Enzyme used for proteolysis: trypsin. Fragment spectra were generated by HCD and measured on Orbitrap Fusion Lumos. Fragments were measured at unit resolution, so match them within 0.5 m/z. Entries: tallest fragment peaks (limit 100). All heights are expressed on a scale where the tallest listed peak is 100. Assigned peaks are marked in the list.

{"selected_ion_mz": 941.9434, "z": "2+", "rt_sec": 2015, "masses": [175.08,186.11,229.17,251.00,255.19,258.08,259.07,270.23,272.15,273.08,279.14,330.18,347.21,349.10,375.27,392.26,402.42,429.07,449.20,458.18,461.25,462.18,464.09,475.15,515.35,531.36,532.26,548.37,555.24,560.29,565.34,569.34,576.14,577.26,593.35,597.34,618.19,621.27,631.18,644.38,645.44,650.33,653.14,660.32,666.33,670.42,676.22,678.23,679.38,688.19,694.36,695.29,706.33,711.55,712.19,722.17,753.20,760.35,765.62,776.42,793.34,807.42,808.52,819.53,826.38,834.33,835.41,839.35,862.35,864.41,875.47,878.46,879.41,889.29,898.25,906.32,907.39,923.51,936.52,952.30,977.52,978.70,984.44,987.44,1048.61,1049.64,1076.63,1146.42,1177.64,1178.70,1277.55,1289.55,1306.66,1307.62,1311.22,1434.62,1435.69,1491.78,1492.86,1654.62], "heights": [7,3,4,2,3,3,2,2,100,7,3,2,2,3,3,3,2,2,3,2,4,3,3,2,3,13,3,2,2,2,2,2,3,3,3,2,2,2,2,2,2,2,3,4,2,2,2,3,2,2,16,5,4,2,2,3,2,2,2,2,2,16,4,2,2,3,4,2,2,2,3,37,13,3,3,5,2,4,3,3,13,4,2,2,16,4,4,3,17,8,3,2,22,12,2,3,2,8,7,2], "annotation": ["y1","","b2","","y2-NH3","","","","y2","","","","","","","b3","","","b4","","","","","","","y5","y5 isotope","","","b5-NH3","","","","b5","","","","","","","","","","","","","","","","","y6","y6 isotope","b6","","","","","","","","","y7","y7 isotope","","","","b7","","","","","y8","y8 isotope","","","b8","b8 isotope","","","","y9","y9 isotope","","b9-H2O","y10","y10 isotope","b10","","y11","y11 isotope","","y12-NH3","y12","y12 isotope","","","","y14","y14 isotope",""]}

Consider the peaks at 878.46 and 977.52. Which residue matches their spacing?
With a residue mass of 99.07, valine (V) matches the gap of 99.06.

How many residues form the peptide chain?
A total of 17 residues.

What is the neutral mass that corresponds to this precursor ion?
A neutral mass of 1881.872 Da follows from (m/z − 1.00728) × 2.

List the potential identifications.
1) LDYGQEEAVALYGSDPR (0.99)

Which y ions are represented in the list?
y1, y2, y5, y6, y7, y8, y9, y10, y11, y12 and y14.

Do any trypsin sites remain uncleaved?
It has none.

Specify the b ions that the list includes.
b2, b3, b4, b5, b6, b7, b8 and b10.

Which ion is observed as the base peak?
Peak m/z 272.15 -> y2: the last 2 residues (PR), charge 1+.